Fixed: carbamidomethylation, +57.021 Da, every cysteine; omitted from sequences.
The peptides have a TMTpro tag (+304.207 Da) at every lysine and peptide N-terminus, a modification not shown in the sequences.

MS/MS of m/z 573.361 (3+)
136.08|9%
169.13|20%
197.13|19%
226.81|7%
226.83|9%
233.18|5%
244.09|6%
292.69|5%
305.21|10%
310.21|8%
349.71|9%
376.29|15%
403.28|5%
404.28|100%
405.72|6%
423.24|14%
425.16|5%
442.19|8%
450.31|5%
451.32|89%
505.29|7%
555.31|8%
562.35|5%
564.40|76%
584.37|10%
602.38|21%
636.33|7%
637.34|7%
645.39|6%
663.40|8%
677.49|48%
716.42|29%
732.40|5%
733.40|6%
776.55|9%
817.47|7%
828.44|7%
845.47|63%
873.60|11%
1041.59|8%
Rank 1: VPTNEPVIIK
Posterior probability: 0.99
Intensity explained: 80%; Bonds covered: 8 of 9; Measured neutral mass: 1717.061 Da; Order not shown by the fragments: P2-T3
Identified fragments: 404.28 = b1 | 451.32 = y1 | 564.40 = y2 | 845.47 = b5 | 677.49 = y3 | 716.42 = b4 | 602.38 = b3 | 169.13 = internal PV-CO | 197.13 = internal PV | 376.29 = a1 | 873.60 = y5 | 584.37 = b3-H2O | 305.21 = whole tag | 776.55 = y4 | 1041.59 = b7 | 310.21 = internal PVI | 442.19 = internal PTNE | 828.44 = b5-NH3 | 817.47 = a5 | 244.09 = internal NE

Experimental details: enzyme=trypsin. Instrument | Orbitrap Fusion Lumos.